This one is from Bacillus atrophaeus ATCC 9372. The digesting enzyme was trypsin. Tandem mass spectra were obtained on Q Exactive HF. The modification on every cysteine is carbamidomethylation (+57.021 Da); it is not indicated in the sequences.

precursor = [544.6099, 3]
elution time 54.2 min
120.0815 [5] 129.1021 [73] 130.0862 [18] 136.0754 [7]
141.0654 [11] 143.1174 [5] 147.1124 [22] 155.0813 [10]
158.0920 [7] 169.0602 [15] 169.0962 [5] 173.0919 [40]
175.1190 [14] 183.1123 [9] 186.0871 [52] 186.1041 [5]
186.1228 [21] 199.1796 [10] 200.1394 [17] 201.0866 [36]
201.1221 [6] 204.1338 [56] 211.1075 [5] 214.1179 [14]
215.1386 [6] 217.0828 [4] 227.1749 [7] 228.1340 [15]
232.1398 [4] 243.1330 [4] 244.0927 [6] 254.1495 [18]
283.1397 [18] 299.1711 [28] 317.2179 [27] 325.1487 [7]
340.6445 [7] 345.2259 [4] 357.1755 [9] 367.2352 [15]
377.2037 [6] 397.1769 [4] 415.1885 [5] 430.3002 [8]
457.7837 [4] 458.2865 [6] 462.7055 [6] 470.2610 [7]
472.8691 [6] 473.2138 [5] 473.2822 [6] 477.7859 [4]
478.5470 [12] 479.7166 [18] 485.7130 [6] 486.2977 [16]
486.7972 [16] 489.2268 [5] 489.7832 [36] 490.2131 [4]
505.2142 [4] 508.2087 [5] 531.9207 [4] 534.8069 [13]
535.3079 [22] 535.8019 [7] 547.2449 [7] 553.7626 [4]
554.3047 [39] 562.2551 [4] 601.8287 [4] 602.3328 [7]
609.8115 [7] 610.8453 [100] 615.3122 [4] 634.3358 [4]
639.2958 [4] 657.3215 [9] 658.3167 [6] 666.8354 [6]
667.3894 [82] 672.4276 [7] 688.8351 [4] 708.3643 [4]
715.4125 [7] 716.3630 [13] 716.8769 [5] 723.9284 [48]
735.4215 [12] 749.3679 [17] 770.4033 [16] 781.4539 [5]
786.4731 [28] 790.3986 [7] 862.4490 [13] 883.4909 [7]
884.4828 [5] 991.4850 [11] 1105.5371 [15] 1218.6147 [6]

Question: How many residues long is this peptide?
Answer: Number of residues: 14.

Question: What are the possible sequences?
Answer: AEVNLNEIDEKTEK (firm)

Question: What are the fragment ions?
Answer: 129.1021 (y1-18); 130.0862 (y1-17); 147.1124 (y1); 173.0919 (a2); 201.0866 (b2); 377.2037 (y3); 397.1769 (b4-17); 609.8115 (y10^2); 634.3358 (y5); 658.3167 (y11-17^2); 666.8354 (y11^2); 716.3630 (y12^2); 749.3679 (y6); 862.4490 (y7); 991.4850 (y8); 1105.5371 (y9); 1218.6147 (y10)

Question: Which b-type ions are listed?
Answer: b2.

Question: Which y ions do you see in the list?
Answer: y1, y3, y5, y6, y7, y8, y9, y10, y11 and y12.